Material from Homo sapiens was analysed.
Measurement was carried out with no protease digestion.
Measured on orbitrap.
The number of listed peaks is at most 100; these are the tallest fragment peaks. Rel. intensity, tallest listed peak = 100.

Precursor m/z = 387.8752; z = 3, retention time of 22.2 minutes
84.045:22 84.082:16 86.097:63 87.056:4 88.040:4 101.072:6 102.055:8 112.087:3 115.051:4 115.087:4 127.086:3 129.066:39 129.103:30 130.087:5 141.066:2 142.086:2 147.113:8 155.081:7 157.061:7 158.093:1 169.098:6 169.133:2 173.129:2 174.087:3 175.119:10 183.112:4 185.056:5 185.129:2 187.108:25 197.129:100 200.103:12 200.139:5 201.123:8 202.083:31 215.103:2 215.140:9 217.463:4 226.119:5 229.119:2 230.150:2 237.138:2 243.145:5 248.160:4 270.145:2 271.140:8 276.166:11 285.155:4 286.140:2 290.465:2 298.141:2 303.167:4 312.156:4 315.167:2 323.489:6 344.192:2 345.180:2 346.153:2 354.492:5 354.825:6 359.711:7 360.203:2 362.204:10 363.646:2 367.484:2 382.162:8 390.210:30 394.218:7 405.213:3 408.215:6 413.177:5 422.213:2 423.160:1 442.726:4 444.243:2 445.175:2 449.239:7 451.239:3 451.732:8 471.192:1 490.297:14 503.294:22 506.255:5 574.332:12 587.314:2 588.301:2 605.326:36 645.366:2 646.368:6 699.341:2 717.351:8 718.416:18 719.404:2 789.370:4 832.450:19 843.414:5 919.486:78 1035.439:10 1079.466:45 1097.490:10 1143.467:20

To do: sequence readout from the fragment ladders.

Precursor m/z = 387.8752, charge = 3+, neutral mass = 1160.604 Da.

y series (read from the C-terminus; start 19.018, water plus a proton):
y1 147.113: +128.095 = K
y2 248.160: +101.047 = T
y3 362.204: +114.044 = N
y4 490.297: +128.093 = K
y5 605.326: +115.029 = D
y6 718.416: +113.090 = L/I
y7 832.450: +114.034 = N
y8 919.486: +87.036 = S
Last y ion to whole peptide (MH+): 242.13 = tentatively E + L/I, or K + N, order unknown

That gives [242.13]SNLDKNTK; these steps do not settle the rest. L stands for leucine or isoleucine, which have the same mass.

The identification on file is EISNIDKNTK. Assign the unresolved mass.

EI weighs 242.127, for the gap of 242.13.
Calculated mass 1160.604 Da; observed 1160.604 Da.

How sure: high
Fragment ions:
147.113 y1
248.160 y2
362.204 y3
490.297 y4
605.326 y5
303.167 y5²⁺
718.416 y6
359.711 y6²⁺
832.450 y7
919.486 y8
129.103 y1-H2O
130.087 y1-NH3
230.150 y2-H2O
344.192 y3-H2O
345.180 y3-NH3
237.138 y4-NH3²⁺
587.314 y5-H2O
588.301 y5-NH3
408.215 y7-NH3²⁺
451.239 y8-H2O²⁺
451.732 y8-NH3²⁺
312.156 b3-H2O
102.055 a1
215.140 a2
315.167 int(ISN)
84.045 immonium E-H2O
84.082 immonium K-NH3
86.097 immonium L/I
87.056 immonium N
88.040 immonium D